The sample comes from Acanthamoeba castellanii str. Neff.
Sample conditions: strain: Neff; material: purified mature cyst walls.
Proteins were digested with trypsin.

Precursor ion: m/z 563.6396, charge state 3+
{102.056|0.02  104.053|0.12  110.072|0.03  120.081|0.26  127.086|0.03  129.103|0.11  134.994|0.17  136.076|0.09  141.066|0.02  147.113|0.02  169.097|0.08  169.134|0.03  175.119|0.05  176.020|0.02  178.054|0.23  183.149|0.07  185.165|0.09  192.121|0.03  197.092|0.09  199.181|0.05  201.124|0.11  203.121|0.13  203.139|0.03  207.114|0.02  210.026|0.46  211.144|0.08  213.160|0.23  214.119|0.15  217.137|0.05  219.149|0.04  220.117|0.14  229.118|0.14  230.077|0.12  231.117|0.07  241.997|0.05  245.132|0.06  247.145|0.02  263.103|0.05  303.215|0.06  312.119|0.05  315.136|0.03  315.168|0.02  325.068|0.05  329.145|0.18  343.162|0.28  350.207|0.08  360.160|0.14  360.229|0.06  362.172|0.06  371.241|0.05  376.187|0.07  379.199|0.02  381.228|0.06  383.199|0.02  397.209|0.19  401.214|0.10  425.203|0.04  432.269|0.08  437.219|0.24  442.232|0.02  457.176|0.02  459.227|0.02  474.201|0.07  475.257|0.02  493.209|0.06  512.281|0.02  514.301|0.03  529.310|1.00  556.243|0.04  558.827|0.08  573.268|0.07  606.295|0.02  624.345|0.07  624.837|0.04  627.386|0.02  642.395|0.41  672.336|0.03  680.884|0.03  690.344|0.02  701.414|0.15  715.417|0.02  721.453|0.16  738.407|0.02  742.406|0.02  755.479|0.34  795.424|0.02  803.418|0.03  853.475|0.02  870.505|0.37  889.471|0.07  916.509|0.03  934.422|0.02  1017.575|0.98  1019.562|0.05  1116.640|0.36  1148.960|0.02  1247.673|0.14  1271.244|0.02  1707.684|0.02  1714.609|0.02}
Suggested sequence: VNN[Deamidated]LMVFDILPERK
Reliability: firm, 99%
Modifications: deamidation on N3
Error: +0.1 ppm
Intensity explained: 65%
Cleavages seen: 12 of 13
Source protein: CBS domain containing protein (ACA1_232430, L8H104)
Precursor neutral mass: 1687.897 Da
Residues whose order the peaks leave open: P11-E12
Assignments: 102.06 is immonium E, 104.05 is immonium M, 120.08 is immonium F, 129.10 is y1-H2O, 147.11 is y1, 183.15 is int LP-CO, 197.09 is b2-NH3, 201.12 is int N[Deamidated]L-CO, 203.12 is int MV-CO, 211.14 is int LP, 214.12 is b2, 217.14 is int LM-CO, 219.15 is int VF-CO, 229.12 is int N[Deamidated]L, 230.08 is int NN[Deamidated], 231.12 is int MV, 245.13 is int LM, 247.15 is int VF, 263.10 is int FD, 303.22 is y2, 312.12 is b3-NH3, 329.15 is b3, 343.16 is int NN[Deamidated]L, 360.16 is int N[Deamidated]LM, 362.17 is int VFD, 376.19 is int FDI, 425.20 is b4-NH3, 442.23 is b4, 459.23 is int N[Deamidated]LMV, 474.20 is int NN[Deamidated]LM, 475.26 is int VFDI, 493.21 is int MVFD, 512.28 is y4-NH3, 529.31 is y4, 556.24 is b5-NH3, 558.83 is y9(2+), 573.27 is b5, 624.35 is y10(2+), 642.40 is y5, 672.34 is b6, 680.88 is y11(2+), 738.41 is y12(2+), 755.48 is y6, 795.42 is y13(2+), 853.48 is y7-NH3, 870.51 is y7, 934.42 is b8, 1017.58 is y8, 1116.64 is y9, 1247.67 is y10